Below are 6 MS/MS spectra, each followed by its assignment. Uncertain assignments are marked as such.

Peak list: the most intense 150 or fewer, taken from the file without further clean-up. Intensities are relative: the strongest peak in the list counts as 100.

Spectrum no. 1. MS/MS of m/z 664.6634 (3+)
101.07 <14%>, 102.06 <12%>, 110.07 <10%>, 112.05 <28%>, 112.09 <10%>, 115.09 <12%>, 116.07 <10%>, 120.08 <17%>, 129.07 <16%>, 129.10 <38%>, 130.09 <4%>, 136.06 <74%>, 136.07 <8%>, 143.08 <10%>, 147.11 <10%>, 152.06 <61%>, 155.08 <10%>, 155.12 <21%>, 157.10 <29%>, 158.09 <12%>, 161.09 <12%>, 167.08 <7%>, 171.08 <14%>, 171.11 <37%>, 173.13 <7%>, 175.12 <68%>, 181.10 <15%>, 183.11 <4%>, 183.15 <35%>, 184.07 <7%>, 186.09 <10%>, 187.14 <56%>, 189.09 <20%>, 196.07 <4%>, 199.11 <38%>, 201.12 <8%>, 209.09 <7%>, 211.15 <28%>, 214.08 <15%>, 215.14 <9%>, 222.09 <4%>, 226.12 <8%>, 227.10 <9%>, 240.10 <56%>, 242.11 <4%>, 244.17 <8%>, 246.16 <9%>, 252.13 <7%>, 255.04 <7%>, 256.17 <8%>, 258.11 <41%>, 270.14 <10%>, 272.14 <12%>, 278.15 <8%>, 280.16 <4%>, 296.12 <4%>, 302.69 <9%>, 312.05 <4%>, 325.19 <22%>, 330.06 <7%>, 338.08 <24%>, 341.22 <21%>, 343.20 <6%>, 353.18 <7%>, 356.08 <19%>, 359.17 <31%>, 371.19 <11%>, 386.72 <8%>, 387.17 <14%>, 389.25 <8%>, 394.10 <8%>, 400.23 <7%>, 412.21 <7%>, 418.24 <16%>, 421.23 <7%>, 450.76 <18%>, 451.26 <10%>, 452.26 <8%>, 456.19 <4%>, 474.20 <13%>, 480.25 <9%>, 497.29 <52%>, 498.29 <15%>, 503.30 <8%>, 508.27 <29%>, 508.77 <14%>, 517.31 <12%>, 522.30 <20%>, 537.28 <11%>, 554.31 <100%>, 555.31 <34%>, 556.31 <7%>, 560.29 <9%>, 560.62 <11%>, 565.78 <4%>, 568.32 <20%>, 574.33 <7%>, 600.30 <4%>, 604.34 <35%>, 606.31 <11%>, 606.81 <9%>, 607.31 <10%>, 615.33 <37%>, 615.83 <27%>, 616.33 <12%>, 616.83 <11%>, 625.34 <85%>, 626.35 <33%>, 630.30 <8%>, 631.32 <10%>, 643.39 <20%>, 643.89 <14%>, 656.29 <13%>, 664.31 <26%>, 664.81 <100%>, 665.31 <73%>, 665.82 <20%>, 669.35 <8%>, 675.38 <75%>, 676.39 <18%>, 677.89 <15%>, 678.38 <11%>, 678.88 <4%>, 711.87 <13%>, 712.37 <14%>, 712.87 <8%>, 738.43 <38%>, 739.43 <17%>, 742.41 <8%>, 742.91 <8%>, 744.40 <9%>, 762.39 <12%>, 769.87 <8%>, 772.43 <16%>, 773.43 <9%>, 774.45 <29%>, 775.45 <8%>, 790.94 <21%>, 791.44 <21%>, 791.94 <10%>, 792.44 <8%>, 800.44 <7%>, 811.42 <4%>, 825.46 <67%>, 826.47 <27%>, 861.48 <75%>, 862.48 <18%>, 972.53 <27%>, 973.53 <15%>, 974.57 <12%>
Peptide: VGVPTPINSSTS(ph)PTANGGKK
Confidence: speculative
Runners-up: VGVPTPINSS(ph)TSPTANGGKK (speculative); VGVPTPINS(ph)STSPTANGGKK (speculative); VGVPTPINSST(ph)SPTANGGKK (speculative)
Taxon: Neurospora crassa
Peak assignments, assuming the first: 675.38 = y7+; 129.10 = a2+; 157.10 = b2+; 676.39 = y7+ 13C; 772.43 = y8+; 147.11 = y1+; 773.43 = y8+ 13C; 389.25 = y4+; 503.30 = y5+; 256.17 = b3+; 769.87 = y15++; 386.72 = y8++; 421.23 = y9-H3PO4++; 574.33 = y6+; 130.09 = y1-NH3+

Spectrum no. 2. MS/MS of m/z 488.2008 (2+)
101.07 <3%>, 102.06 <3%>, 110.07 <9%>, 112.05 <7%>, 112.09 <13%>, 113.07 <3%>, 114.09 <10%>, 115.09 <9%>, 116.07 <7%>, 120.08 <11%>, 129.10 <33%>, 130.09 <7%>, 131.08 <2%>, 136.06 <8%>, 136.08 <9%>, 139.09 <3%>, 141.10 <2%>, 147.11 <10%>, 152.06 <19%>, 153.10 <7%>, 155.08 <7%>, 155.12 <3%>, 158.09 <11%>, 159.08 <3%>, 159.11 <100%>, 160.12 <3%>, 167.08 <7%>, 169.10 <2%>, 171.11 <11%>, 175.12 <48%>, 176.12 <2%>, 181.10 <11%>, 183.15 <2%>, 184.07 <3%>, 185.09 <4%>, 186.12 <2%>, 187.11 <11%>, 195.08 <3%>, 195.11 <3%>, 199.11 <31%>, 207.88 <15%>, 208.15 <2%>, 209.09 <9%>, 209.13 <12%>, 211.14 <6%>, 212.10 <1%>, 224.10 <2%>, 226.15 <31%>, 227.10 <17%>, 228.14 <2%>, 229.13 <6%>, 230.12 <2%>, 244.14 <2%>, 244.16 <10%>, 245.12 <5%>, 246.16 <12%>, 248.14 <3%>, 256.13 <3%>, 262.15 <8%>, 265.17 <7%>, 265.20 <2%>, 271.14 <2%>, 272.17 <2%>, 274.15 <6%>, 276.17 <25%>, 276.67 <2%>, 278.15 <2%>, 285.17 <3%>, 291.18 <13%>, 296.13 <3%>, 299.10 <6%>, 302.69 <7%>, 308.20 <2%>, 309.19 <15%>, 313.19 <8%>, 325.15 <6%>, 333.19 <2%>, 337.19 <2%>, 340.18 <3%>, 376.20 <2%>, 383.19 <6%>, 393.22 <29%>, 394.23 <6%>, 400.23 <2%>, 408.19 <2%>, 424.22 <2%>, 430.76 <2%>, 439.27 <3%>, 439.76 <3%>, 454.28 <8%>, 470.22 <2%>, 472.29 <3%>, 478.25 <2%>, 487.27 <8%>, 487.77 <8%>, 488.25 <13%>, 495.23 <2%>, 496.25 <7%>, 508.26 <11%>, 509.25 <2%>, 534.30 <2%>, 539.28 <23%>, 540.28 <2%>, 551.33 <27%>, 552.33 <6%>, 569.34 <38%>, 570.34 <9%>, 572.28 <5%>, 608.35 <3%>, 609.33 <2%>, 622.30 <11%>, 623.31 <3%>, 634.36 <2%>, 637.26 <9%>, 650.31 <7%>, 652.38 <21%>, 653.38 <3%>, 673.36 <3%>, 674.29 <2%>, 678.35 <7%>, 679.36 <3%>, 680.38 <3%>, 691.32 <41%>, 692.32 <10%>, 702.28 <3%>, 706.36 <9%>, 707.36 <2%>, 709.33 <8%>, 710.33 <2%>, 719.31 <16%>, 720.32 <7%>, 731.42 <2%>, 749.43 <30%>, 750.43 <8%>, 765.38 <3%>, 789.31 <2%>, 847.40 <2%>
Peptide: SVS(ph)NDFAR
Confidence: good
Modified residues: phosphorylation on S3 | Bonds covered: 6 of 7 | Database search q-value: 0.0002 | Taxon: Neurospora crassa
Peak assignments: 159.11 = a2+; 175.12 = y1+; 691.32 = y6-H3PO4+; 393.22 = y3+; 112.09 = imm(R-NH3); 246.16 = y2+; 187.11 = b2+; 508.26 = y4+; 158.09 = y1-NH3+; 622.30 = y5+; 120.08 = imm(F); 692.32 = y6-H3PO4+ 13C; 229.13 = y2-NH3+; 394.23 = y3+ 13C; 160.12 = a2+ 13C; 256.13 = b3-H3PO4+; 176.12 = y1+ 13C; 789.31 = y6+; 169.10 = b2-H2O+; 376.20 = y3-NH3+

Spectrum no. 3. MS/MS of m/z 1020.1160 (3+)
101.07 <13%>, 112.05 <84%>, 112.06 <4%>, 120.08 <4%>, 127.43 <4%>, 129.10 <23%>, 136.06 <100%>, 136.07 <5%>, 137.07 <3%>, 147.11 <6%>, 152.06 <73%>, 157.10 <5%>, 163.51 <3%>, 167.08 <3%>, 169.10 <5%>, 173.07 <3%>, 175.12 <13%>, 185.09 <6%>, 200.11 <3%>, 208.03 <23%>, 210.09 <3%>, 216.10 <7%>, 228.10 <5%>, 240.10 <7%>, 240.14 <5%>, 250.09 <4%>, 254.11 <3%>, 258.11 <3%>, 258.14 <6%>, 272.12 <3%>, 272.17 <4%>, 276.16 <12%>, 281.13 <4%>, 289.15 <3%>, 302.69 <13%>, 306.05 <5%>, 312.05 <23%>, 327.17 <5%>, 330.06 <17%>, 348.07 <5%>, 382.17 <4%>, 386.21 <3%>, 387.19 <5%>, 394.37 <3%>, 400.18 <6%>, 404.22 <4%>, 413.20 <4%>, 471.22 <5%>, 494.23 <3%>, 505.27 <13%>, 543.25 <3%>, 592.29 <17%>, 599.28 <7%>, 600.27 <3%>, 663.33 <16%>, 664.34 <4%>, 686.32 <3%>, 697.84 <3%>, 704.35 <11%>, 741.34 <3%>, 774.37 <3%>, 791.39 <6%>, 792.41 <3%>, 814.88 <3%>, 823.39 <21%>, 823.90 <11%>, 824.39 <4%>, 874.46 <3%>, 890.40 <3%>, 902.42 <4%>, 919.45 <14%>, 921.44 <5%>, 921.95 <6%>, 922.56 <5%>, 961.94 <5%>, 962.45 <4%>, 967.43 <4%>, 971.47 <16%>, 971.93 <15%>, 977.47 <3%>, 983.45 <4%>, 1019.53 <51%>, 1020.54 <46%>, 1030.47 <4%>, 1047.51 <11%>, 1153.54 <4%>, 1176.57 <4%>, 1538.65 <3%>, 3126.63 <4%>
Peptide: ASSVAS(ph)NC(cam)SVEQIPSSQAQQQQASTQEK
Confidence: speculative
Runners-up: ASS(ph)VASNC(cam)SVEQIPSSQAQQQQASTQEK (speculative); ASSVASNC(cam)S(ph)VEQIPSSQAQQQQASTQEK (speculative); AS(ph)SVASNC(cam)SVEQIPSSQAQQQQASTQEK (speculative)
Taxon: Neurospora crassa
Peak assignments, assuming the first: 129.10 = y1-H2O+; 823.39 = y15++; 592.29 = y5+; 663.33 = y6+; 919.45 = y8+; 505.27 = y4+; 101.07 = imm(Q); 276.16 = y2+; 1047.51 = y9+; 823.90 = y15++ 13C; 599.28 = b7-H3PO4+; 147.11 = y1+; 400.18 = int PSSQ; 791.39 = y7+; 258.14 = y2-H2O+; 471.22 = int PSSQA; 228.10 = b3-H2O+; 327.17 = b4-H2O+; 387.19 = y3-NH3+; 664.34 = y6+ 13C; 1030.47 = y9-NH3+; 902.42 = y8-NH3+; 967.43 = y26+++; 404.22 = y3+; 386.21 = y3-H2O+; 774.37 = y7-NH3+; 814.88 = y15-NH3++; 272.12 = int PSS; 254.11 = int PSS-H2O

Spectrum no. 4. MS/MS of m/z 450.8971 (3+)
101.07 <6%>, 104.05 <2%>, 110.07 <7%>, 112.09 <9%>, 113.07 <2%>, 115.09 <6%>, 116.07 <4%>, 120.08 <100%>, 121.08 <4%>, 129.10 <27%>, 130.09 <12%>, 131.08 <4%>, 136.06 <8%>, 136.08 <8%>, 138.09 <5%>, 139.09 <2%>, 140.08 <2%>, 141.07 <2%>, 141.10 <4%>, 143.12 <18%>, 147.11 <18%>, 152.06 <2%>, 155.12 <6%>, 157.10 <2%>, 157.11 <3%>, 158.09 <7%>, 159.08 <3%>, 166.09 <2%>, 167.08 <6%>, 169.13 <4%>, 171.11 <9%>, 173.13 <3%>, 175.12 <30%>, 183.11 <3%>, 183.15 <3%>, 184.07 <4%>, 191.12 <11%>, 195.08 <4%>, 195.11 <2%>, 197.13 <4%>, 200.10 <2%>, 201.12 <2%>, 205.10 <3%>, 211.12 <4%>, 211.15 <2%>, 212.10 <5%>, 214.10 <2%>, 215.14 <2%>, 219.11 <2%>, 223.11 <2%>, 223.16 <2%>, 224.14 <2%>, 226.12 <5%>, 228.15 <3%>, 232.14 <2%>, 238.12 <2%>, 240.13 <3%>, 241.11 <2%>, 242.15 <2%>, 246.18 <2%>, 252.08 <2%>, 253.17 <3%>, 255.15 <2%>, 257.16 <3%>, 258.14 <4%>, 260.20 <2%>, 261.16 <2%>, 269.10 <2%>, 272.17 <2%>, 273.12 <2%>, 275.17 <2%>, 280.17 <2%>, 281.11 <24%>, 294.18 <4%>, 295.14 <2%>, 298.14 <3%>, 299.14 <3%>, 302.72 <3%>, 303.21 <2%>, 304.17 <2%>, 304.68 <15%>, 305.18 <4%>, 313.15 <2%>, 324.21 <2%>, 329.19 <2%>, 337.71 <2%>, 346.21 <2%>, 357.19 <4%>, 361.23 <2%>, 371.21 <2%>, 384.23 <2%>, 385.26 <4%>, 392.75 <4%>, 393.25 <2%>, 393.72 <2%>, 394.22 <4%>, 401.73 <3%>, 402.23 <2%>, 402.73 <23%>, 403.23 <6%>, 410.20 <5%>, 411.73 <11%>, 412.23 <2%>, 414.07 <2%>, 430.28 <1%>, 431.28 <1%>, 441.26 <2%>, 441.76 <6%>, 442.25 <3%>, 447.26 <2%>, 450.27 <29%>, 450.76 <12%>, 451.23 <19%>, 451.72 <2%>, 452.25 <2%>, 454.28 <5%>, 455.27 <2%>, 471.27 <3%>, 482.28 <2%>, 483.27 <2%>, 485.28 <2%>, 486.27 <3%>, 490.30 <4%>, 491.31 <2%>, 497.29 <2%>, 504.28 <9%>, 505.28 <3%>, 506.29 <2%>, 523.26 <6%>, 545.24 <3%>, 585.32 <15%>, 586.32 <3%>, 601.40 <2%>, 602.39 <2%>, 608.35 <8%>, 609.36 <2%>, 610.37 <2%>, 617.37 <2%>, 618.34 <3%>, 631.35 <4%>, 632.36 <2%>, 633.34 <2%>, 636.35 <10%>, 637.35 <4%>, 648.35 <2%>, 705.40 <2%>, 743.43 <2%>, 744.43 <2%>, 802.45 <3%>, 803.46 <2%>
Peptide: AREPS(ph)ILGTAQK
Confidence: good
Modified residues: phosphorylation on S5 | Bonds covered: 8 of 11 | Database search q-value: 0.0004 | Taxon: Neurospora crassa
Peak assignments: 129.10 = y1-H2O+; 147.11 = y1+; 130.09 = y1-NH3+; 636.35 = b6-H3PO4+; 504.28 = y5+; 112.09 = imm(R-NH3); 523.26 = b5-H3PO4+; 101.07 = imm(Q); 138.09 = y2++; 211.12 = b2-NH3+; 357.19 = b3+; 258.14 = y2-NH3+; 637.35 = b6-H3PO4+ 13C; 257.16 = y2-H2O+; 228.15 = b2+; 505.28 = y5+ 13C; 486.27 = y5-H2O+; 219.11 = b4-NH3++; 617.37 = y6+; 346.21 = y3+; 447.26 = y4+; 275.17 = y2+; 329.19 = a3+

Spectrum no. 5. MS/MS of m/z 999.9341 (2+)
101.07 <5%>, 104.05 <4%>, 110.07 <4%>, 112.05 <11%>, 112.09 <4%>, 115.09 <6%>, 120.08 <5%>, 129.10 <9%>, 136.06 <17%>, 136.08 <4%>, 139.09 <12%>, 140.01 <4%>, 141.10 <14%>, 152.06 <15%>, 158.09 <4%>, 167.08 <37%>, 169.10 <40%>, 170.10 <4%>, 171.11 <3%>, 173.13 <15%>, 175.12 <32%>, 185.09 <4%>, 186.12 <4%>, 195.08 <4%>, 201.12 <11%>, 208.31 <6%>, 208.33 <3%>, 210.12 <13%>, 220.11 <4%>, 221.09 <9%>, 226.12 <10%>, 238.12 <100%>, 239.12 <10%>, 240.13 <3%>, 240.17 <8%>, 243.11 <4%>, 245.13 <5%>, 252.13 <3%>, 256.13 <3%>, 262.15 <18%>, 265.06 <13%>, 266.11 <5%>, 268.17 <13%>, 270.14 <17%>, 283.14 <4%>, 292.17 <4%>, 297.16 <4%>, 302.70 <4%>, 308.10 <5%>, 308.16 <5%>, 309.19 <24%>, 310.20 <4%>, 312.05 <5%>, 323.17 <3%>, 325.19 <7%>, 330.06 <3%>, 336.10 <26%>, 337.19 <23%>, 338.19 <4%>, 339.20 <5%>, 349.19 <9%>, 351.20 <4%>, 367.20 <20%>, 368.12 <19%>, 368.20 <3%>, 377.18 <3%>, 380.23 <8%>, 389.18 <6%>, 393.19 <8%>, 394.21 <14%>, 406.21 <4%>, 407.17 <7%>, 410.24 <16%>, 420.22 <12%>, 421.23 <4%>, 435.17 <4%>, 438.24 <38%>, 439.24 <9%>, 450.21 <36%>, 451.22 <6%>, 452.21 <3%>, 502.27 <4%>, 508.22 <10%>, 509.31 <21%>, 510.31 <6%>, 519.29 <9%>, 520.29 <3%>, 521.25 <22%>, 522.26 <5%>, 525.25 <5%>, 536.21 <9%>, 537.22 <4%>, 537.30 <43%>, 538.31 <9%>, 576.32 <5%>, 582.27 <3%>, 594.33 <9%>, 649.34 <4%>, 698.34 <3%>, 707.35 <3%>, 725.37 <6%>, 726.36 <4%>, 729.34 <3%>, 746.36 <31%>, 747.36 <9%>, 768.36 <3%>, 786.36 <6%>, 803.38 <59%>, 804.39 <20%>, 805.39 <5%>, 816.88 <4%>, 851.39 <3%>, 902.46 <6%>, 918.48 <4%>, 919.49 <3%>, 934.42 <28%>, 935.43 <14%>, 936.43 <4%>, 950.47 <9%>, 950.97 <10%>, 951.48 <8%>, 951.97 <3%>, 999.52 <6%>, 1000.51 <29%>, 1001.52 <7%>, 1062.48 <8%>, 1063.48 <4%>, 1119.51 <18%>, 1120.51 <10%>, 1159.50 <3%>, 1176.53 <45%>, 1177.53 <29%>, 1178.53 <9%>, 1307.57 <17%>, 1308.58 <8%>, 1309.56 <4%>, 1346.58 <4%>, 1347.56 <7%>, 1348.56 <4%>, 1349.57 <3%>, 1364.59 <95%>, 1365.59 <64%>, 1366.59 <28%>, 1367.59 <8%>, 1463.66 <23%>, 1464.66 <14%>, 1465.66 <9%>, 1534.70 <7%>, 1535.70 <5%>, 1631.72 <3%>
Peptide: SIS(ph)PAVGMGGQMGPQAGMSR
Confidence: firm
Modified residues: phosphorylation on S3 | Bonds covered: 17 of 19 | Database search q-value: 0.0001 | Taxon: Neurospora crassa
Peak assignments: 1364.59 = y14+; 1365.59 = y14+ 13C; 803.38 = y8+; 1176.53 = y12+; 537.30 = b6-H3PO4+; 169.10 = int PA; 438.24 = b5-H3PO4+; 450.21 = y4+; 175.12 = y1+; 746.36 = y7+; 1177.53 = y12+ 13C; 1366.59 = y14+ 13C2; 934.42 = y9+; 336.10 = int S(ph)PA; 1463.66 = y15+; 521.25 = y5+; 367.20 = b4-H3PO4+; 804.39 = y8+ 13C; 368.12 = b3+; 1119.51 = y11+; 262.15 = y2+; 1307.57 = y13+; 270.14 = b3-H3PO4+; 173.13 = a2+; 141.10 = int PA-CO; 935.43 = y9+ 13C; 1464.66 = y15+ 13C; 265.06 = int S(ph)P; 268.17 = int PAV; 201.12 = b2+; 226.12 = int PQ; 508.22 = a5+; 1120.51 = y11+ 13C; 594.33 = b7-H3PO4+; 536.21 = b5+; 538.31 = b6-H3PO4+ 13C; 747.36 = y7+ 13C; 1465.66 = y15+ 13C2; 1178.53 = y12+ 13C2; 439.24 = b5-H3PO4+ 13C; 1367.59 = y14+ 13C3; 1308.58 = y13+ 13C; 393.19 = y3+; 1062.48 = y10+; 1534.70 = y16+; 325.19 = int PAVG; 1347.56 = y14-NH3+; 725.37 = b8-H3PO4+; 451.22 = y4+ 13C; 786.36 = y8-NH3+; 1535.70 = y16+ 13C; 245.13 = y2-NH3+; 522.26 = y5+ 13C; 805.39 = y8+ 13C2; 101.07 = imm(Q); 112.09 = imm(R-NH3); 104.05 = imm(M); 243.11 = int GGQ; 158.09 = y1-NH3+; 1346.58 = y14-H2O+; 297.16 = int PQA; 1063.48 = y10+ 13C; 936.43 = y9+ 13C2; 1348.56 = y14-NH3+ 13C; 435.17 = int S(ph)PAV; 283.14 = int GPQ; 170.10 = int PA 13C; 537.22 = b5+ 13C; 729.34 = y7-NH3+; 368.20 = b4-H3PO4+ 13C; 171.11 = int AV; 1159.50 = y12-NH3+

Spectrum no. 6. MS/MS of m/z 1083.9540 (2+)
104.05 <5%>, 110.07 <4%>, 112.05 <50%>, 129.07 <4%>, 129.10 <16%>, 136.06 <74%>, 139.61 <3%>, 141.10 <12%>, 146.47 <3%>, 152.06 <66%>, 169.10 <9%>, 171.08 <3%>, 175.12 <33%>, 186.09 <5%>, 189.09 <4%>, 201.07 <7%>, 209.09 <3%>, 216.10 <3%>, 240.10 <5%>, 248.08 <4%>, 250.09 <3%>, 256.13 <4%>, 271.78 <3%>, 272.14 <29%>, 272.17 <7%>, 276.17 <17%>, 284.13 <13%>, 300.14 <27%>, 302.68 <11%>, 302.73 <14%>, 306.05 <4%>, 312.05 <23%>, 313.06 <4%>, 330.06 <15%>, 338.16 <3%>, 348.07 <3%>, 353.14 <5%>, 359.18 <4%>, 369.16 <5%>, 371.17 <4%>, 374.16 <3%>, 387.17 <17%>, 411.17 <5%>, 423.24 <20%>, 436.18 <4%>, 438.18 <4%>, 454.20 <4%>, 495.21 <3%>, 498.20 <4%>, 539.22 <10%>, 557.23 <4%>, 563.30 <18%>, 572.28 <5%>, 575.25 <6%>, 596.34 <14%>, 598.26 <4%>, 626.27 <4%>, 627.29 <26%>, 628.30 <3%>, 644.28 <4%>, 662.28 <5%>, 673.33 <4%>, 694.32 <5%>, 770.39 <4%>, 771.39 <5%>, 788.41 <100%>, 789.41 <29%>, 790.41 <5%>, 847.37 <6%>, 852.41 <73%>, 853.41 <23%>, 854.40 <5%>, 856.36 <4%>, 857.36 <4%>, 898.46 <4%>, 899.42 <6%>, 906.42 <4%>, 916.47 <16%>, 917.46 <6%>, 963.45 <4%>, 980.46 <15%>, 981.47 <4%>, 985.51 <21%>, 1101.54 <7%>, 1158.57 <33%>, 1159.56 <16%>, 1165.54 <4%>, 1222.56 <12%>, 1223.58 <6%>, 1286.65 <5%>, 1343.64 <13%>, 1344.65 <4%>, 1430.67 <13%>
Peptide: MSVSSTS(ph)GQGGQQPQGM(ox)FTR
Confidence: speculative
Runners-up: MSVSST(ph)SGQGGQQPQGM(ox)FTR (speculative); MS(ph)VSSTSGQGGQQPQGM(ox)FTR (speculative); MSVS(ph)STSGQGGQQPQGM(ox)FTR (speculative)
Peak assignments, assuming the first: 788.41 = y7-CH4SO+; 852.41 = y7+; 1158.57 = y11-CH4SO+; 175.12 = y1+; 789.41 = y7-CH4SO+ 13C; 300.14 = b3-H2O+; 627.29 = y5+; 853.41 = y7+ 13C; 423.24 = y3+; 563.30 = y5-CH4SO+; 276.17 = y2+; 387.17 = b4-H2O+; 916.47 = y8-CH4SO+; 1159.56 = y11-CH4SO+ 13C; 980.46 = y8+; 1222.56 = y11+; 1101.54 = y10-CH4SO+; 201.07 = b2-H2O+; 575.25 = b6-H2O+; 1223.58 = y11+ 13C; 847.37 = b9-H3PO4+; 104.05 = imm(M); 662.28 = b7-H3PO4+; 790.41 = y7-CH4SO+ 13C2; 963.45 = y8-NH3+; 1165.54 = y10+; 371.17 = int QGGQ; 628.30 = y5+ 13C

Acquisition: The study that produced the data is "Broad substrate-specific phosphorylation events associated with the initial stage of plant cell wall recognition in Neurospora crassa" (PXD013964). The origin of the sample is Neurospora crassa. The sample was digested using trypsin. Instrument used: Q Exactive.